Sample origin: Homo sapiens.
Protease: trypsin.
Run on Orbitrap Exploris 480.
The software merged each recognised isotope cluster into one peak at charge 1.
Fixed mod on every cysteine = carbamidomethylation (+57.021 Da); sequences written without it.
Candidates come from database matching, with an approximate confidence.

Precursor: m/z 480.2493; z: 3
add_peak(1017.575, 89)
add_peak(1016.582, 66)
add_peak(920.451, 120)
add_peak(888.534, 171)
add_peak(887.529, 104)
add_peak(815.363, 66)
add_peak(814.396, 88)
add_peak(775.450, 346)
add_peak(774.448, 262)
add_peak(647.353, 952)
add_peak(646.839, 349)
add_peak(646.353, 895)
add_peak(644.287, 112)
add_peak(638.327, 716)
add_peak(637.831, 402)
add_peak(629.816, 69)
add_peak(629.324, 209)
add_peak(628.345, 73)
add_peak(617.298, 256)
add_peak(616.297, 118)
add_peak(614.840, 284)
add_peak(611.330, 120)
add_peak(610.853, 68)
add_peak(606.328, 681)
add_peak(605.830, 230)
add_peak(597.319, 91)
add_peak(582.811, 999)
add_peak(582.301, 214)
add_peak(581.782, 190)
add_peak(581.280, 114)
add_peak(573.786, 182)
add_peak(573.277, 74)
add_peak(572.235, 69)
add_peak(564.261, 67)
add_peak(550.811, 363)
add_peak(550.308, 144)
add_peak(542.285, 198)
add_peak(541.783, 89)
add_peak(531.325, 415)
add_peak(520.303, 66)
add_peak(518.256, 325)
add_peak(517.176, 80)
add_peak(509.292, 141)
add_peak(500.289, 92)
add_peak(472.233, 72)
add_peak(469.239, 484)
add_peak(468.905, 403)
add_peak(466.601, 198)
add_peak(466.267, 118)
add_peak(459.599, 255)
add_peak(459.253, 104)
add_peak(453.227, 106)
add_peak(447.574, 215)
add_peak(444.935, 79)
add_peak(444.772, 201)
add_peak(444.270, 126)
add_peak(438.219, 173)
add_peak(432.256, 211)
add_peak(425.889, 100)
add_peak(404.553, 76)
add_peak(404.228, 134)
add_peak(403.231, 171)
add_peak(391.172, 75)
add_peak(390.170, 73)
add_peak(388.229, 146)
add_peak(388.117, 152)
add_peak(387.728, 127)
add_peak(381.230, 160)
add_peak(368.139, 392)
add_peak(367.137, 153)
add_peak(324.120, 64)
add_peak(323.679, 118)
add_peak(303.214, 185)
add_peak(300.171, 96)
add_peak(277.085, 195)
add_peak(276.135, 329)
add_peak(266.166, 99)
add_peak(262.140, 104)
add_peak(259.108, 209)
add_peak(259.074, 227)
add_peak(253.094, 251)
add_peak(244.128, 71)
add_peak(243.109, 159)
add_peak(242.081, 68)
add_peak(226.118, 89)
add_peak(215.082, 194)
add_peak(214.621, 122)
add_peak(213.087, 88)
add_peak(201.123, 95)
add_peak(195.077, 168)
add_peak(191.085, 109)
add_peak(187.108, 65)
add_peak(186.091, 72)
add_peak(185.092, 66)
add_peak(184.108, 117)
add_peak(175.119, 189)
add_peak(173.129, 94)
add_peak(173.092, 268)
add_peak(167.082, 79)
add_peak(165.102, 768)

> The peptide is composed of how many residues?
The peptide is 11 residues long.

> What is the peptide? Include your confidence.
FQM(+15.99)ELKDVERK (confidence 99%)

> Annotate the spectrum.
646.353 (y5) | 531.325 (y4) | 637.831 (y10-NH3++) | 276.135 (b2) | 774.448 (y6) | 432.256 (y3) | 629.324 (y5-NH3) | 259.108 (b2-NH3) | 303.214 (y2) | 387.728 (y6++) | 444.270 (y7++) | 323.679 (y5++) | 887.529 (y7) | 266.166 (y4++) | 628.345 (y5-H2O) | 390.170 (int(M(+15.99)EL)) | 1016.582 (y8)

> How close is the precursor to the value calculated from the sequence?
Theory gives m/z 480.2501; the error is then -1.8 ppm.